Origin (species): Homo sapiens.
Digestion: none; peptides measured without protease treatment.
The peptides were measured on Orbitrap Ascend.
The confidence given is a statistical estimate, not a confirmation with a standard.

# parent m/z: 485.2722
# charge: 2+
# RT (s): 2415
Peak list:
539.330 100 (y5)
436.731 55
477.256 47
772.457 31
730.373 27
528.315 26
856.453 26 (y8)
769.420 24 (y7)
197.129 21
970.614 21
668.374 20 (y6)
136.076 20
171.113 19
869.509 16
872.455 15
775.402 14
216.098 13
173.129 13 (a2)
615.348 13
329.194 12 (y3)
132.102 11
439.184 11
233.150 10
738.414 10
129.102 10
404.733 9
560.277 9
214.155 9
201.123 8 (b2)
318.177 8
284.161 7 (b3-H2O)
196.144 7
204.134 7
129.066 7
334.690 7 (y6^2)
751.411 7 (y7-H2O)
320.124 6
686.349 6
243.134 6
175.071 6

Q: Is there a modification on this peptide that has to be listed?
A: No modifications to list.

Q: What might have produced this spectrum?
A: ISTEPLPGR
Estimated confidence: 99%
Probable co-eluting peptide: QIDSPLNGK (2+, m/z 486.26): y2 204.13, y3 318.18, y5 528.32, y6 615.35, y7 730.37